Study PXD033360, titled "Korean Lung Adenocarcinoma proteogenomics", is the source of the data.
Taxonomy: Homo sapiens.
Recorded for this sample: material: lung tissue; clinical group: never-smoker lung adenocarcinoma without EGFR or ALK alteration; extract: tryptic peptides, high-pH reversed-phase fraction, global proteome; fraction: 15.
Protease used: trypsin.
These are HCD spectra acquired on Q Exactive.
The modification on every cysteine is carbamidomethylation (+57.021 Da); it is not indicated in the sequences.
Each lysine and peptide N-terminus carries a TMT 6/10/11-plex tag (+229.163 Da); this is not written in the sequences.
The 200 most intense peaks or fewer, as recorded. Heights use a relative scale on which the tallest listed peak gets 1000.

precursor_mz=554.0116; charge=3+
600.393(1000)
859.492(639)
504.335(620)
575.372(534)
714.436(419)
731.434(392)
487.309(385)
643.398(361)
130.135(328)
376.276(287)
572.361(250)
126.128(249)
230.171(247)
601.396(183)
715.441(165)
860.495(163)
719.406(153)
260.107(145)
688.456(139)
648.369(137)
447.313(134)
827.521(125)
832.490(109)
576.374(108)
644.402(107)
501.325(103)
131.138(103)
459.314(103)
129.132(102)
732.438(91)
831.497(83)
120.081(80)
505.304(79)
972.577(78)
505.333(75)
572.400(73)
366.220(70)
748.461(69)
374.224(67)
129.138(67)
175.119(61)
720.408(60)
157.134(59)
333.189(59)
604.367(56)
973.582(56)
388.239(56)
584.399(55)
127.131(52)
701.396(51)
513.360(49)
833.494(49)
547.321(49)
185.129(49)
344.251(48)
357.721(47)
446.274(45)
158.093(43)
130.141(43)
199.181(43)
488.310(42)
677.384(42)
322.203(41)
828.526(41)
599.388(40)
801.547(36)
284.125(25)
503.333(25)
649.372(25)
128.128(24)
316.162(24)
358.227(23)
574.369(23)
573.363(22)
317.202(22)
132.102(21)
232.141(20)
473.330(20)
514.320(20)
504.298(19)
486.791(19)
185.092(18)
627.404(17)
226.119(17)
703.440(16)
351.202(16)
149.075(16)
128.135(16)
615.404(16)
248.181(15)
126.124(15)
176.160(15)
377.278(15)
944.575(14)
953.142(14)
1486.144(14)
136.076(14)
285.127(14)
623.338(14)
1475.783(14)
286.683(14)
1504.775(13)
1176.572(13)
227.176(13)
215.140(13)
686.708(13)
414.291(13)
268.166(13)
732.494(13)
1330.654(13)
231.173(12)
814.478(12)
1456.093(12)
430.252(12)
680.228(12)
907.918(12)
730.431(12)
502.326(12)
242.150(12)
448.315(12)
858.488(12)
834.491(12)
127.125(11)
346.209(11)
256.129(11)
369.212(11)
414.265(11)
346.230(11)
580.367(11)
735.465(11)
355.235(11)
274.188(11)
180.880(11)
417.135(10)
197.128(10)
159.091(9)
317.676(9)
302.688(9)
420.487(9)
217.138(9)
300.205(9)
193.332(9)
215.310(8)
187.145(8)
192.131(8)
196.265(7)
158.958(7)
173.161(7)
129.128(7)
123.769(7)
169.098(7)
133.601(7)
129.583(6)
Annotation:
126.124: reporter
126.128: reporter
127.125: reporter
127.131: reporter
128.128: reporter
128.135: reporter
129.128: reporter
129.132: reporter
129.138: reporter
130.135: reporter
130.141: reporter
131.138: reporter
157.134: internal LA-28
185.129: internal LA
199.181: internal LI-28
227.176: internal LI
230.171: whole tag
231.173: whole tag 13C
242.150: internal QL
260.107: internal MQ
317.202: b1
346.230: a2
355.235: internal QLL
374.224: b2
376.276: y1
377.278: y1 13C
447.313: y2
448.315: y2 13C
459.314: a3
487.309: b3
488.310: b3 13C
504.335: y3
572.400: a4
575.372: y4
576.374: y4 13C
600.393: b4
601.396: b4 13C
688.456: y5
703.440: a5
731.434: b5
732.438: b5 13C
801.547: y6
831.497: a6
859.492: b6
860.495: b6 13C
972.577: b7
973.582: b7 13C
Ranked matches: {"SGLIMQLLAGAK": "near certain"}
Mods: only the fixed ones | Elemental formula: C69[13C]8H136N16[15N]2O19S | Precursor mass error: -1.8 ppm | Cleavage: one end was not made by the enzyme